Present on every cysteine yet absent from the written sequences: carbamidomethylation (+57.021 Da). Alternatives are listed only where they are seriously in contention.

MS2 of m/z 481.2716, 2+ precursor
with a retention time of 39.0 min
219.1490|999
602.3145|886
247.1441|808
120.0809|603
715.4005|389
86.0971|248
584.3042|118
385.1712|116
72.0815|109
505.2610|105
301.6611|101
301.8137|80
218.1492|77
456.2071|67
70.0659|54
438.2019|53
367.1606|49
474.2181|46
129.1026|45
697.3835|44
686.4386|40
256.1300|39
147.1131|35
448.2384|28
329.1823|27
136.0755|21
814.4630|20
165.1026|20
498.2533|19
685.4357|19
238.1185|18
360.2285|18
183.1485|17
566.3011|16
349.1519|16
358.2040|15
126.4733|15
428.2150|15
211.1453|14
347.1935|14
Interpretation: FVLPGTEAK (firm, 99%)
Molecular formula: C45H72N10O13; Precursor error: +0.6 ppm; Intensity explained: 92%; Bonds covered: 8 of 8; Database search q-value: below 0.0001; From protein: phospholipase D (SMACR_01005, A0A8S8ZX31); Location: 733-741; Organism: Sordaria macrospora; Precursor neutral mass: 960.529 Da; Order not shown by the fragments: none
Peak identities: 70.0659 (imm(P)) | 72.0815 (imm(V)) | 86.0971 (imm(L/I)) | 120.0809 (imm(F)) | 129.1026 (y_1-H2O) | 147.1131 (y_1) | 183.1485 (internal LP-CO) | 211.1453 (internal LP) | 218.1492 (y_2) | 219.1490 (a_2) | 238.1185 (internal PGT-H2O) | 247.1441 (b_2) | 256.1300 (internal PGT) | 301.6611 (y_6(2+)) | 329.1823 (y_3-H2O) | 347.1935 (y_3) | 358.2040 (y_7(2+)) | 360.2285 (b_3) | 385.1712 (internal PGTE) | 448.2384 (y_4) | 456.2071 (internal PGTEA) | 505.2610 (y_5) | 584.3042 (y_6-H2O) | 602.3145 (y_6) | 697.3835 (y_7-H2O) | 715.4005 (y_7) | 814.4630 (y_8)

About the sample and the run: Source organism: Sordaria macrospora. Experimental condition: strain: R19027 (wild type); genotype: wild type; genome: PRJNA391581; material: mycelium; time: 7 days; medium: BMM liquid medium; method: trypsin digestion, pH 8. Digestion was done with trypsin.